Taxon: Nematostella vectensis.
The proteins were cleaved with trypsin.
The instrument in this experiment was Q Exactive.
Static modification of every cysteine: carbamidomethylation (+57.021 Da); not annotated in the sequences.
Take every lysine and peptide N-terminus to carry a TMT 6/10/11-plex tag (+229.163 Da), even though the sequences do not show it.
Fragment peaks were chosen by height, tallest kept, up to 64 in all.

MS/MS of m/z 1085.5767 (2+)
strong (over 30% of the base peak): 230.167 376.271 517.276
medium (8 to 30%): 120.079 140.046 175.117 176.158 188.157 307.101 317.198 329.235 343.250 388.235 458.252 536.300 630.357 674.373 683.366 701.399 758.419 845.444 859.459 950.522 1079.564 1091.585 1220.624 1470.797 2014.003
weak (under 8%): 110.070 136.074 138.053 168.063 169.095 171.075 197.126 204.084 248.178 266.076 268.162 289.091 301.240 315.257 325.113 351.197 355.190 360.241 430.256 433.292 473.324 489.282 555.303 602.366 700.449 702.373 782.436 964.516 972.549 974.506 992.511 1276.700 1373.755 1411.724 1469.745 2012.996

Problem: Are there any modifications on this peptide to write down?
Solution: No, none.

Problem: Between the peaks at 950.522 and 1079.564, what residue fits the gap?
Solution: That is a gap of 129.042, so it matches glutamate (E) (residue mass 129.043).

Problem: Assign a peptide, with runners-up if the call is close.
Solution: SAELAGSFVEPAVFCK 99%

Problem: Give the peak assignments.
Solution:
ion	m/z
immonium F	120.08
internal PA	169.10
intact tag	230.17
internal PAV	268.16
b1+	317.20
a2+	360.24
y1+	376.27
b2+	388.24
a3+	489.28
b3+	517.28
y2+	536.30
a4+	602.37
b4+	630.36
y3+	683.37
b5+	701.40
b6+	758.42
y4+	782.44
b7+	845.44
y6+	950.52
a8+	964.52
b8-H2O+	974.51
b8+	992.51
y7+	1079.56
b9+	1091.59
b10+	1220.62
y11+	1469.75

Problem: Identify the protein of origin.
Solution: Dynein assembly factor 5, axonemal (NEMVEDRAFT_v1g98098, A7RYN5), residues 209 to 224.